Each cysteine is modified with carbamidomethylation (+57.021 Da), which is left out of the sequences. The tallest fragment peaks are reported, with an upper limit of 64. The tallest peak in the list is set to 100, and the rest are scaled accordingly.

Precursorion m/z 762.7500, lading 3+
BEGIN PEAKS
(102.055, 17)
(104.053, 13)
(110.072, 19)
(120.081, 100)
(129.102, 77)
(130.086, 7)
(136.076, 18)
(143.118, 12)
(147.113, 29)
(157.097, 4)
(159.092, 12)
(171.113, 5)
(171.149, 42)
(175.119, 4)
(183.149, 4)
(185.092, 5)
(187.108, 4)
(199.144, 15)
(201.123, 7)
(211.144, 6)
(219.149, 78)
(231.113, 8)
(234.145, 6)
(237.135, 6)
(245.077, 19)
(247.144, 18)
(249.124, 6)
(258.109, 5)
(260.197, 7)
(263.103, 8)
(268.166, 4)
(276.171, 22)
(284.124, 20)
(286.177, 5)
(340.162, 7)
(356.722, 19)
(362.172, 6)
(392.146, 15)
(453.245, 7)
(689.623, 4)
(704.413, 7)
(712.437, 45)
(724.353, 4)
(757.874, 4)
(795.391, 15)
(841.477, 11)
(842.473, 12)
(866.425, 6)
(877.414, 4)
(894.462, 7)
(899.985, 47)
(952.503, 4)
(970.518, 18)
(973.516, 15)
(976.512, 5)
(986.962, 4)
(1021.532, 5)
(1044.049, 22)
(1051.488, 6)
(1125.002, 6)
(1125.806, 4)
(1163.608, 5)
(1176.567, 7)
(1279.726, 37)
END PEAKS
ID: [Acetyl]-AKVFDEFKPLVEEPQNLIK (fairly high, 95%)
Formula: C107H168N24O31 | Precursor error: -1.1 ppm | Share of listed intensity explained: 51% | Cleavages seen: 10 of 18 | Protein: Albumin (ALB, P02768) | Protein positions: 395-413 | Neutral mass: 2285.228 Da | Order not fixed by the main ion series: A1-V3, E6-F7, P9-V11, P14-L17
Matched peaks:
102.055 → imm E
120.081 → imm F
129.102 → y1-H2O
130.086 → y1-NH3
147.113 → y1
171.113 → b3++
260.197 → y2
340.162 → internal-PQN
356.722 → y6++
362.172 → internal-VFD
392.146 → internal-FDE
453.245 → internal-PQNL
704.413 → y12++
712.437 → y6
841.477 → y7
842.473 → y14++
899.985 → y15++
952.503 → y8-H2O
970.518 → y8
973.516 → y16++
1279.726 → y11

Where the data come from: Biological source: Homo sapiens. Recorded for this sample: material: blood plasma; clinical group: obesity; extract: undepleted plasma digest. Fragmentation: HCD.